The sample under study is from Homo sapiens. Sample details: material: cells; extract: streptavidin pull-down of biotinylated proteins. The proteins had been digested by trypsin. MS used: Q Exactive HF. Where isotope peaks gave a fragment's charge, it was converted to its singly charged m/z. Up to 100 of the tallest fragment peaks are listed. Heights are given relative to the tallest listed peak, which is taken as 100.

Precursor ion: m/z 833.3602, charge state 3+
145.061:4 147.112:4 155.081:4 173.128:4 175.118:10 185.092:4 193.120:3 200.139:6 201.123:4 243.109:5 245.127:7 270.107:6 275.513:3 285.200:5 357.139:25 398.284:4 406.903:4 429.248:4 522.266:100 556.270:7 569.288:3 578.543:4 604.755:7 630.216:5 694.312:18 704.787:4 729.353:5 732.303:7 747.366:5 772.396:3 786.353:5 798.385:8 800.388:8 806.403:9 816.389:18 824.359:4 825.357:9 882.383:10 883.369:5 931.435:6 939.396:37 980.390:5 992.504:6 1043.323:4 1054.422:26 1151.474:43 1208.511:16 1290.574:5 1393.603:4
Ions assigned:
| m/z | ion |
|---|---|
| 522.266 | y4 |
| 1151.474 | y11 |
| 939.396 | y9 |
| 1054.422 | y10 |
| 357.139 | internal PGSD |
| 694.312 | y6 |
| 882.383 | y8 |
| 175.118 | y1 |
| 825.357 | y7 |
| 800.388 | b8 |
| 245.127 | y2-NH3 |
| 604.755 | y12^2+ |
| 556.270 | b6 |
| 931.435 | b9 |
| 200.139 | b2 |
| 270.107 | internal GPN[Deamidated] |
| 1290.574 | b13 |
| 243.109 | internal GQG |
| 980.390 | b21-NH3^2+ |
| 155.081 | internal PG |
| 145.061 | internal GS |
| 772.396 | a8 |
Top hit: KAPGSDPFMSSGQGPN[Deamidated]GGMGDPYSR - very high
Mods: deamidation on N16; Precursor mass error: -2.0 ppm; Intensity explained: 70%; Protein match: AT-rich interactive domain-containing protein 1A (ARID1A, O14497); Position in protein: 1238-1262; Neutral mass: 2497.059 Da; Residues the ladder does not order: K1-A2, P3-D6, P7-F8, S10-Q13, G20-D21, P22-S24